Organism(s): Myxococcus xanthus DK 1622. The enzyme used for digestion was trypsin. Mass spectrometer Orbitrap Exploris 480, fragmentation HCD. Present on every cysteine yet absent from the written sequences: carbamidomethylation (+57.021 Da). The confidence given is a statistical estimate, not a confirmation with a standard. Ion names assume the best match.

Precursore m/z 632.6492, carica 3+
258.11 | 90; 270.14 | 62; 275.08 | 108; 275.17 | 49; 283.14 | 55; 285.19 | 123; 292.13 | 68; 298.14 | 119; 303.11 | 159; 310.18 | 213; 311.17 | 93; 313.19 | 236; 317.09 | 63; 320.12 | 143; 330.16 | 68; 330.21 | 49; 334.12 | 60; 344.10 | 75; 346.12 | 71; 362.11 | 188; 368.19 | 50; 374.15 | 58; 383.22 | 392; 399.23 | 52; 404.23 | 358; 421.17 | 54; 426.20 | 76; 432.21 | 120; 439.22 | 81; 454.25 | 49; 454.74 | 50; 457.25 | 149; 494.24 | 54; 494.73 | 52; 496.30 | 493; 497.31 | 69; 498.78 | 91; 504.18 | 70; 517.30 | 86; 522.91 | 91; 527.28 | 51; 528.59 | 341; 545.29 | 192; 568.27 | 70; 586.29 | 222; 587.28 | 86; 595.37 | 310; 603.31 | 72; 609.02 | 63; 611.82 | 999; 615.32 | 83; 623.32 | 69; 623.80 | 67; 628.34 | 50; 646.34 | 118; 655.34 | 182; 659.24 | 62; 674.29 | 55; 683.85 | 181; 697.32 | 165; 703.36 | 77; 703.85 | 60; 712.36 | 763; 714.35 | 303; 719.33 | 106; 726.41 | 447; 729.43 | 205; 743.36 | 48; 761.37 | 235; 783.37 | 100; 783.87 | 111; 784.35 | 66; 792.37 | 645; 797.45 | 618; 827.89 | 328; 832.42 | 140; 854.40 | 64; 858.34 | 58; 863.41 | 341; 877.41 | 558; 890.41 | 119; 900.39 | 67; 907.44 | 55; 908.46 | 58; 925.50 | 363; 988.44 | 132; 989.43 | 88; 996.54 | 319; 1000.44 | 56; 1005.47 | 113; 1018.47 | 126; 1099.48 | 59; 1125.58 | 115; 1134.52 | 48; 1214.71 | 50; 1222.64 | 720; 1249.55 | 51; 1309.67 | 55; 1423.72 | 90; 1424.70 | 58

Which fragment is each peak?
m/z 383.22: y3+ +HAR
m/z 496.30: y4+ +L
m/z 595.37: y5+ +V
m/z 726.41: y6+ +M
m/z 797.45: y7+ +A
m/z 399.23: y7++
m/z 925.50: y8+ +Q
m/z 996.54: y9+ +A
m/z 498.78: y9++
m/z 1125.58: y10+ +E
m/z 1222.64: y11+ +P
m/z 611.82: y11++
m/z 1309.67: y12+ +S
m/z 655.34: y12++
m/z 683.85: y13++ +G
m/z 1423.72: y14+ +G
m/z 712.36: y14++
m/z 792.37: y15++ +C
m/z 827.89: y16++ +A
m/z 863.41: y17++ +A
m/z 313.19: b4+
m/z 674.29: b8+
m/z 900.39: b10+ +PE
m/z 1099.48: b12+ +AQ
m/z 454.74: y8-NH3++
m/z 603.31: y11-NH3++
m/z 646.34: y12-H2O++
m/z 703.36: y14-H2O++
m/z 703.85: y14-NH3++
m/z 783.37: y15-H2O++
m/z 783.87: y15-NH3++
m/z 854.40: y17-H2O++
m/z 285.19: a4+
m/z 275.08: int(CGG)
m/z 298.14: int(PEA)
m/z 303.11: int(AAC)
m/z 346.12: int(ACGG)
m/z 362.11: int(CGGS)
m/z 426.20: int(PEAQ)

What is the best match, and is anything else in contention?
AVAACGGSPEAQAMVLHAR
Assignment confidence: high, 90%
Probable co-eluting peptide: SKSEITDEQYQEFYK, charge 3, m/z 632.30; its peaks: y2+ 310.18, b4+ 432.21, y3+ 457.25, b5+ 545.29, y4+ 586.29, y5+ 714.35, b7+ 761.37, y6+ 877.41, b8+ 890.41, y7+ 1005.47, b9+ 1018.47, y8+ 1134.52